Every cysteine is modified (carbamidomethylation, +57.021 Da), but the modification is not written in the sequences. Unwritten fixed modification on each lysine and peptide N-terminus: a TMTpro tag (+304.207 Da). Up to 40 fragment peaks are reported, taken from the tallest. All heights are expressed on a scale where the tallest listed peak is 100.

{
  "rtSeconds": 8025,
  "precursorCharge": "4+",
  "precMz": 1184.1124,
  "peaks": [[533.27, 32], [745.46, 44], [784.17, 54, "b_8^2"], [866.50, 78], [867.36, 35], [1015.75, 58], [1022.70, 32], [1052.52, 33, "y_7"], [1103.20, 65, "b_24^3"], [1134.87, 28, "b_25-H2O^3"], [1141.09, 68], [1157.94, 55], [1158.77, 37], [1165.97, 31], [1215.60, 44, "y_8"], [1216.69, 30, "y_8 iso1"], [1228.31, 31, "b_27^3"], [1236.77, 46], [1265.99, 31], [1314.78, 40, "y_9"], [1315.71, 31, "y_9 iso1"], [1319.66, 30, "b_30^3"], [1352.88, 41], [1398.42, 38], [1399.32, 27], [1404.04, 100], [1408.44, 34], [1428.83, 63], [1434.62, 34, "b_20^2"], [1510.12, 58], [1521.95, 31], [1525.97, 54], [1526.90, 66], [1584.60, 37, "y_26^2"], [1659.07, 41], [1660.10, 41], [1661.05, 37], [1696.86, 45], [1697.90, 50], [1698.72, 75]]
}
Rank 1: ILPYLDKDSPQSADCNQEIATSHNIVYCGGVLDK
Probability correct: 0.90
Modified residues: only the fixed ones
Elemental formula: C188[13C]21H333N47[15N]6O66S2
Mass error: -2.0 ppm
Intensity explained: 25%
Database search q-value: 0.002
Protein match: Outer kinetochore KNL1 complex subunit KNL1 (KNL1, Q8NG31)
Position in protein: 674-707
Organism: Homo sapiens

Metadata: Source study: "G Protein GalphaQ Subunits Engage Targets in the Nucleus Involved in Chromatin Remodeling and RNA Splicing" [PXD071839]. Sampled organism(s): Homo sapiens. Peptides were generated by digestion with trypsin. Instrument: Orbitrap Fusion; fragmentation: CID. Fragment masses are of low resolution, good to about 0.5 m/z.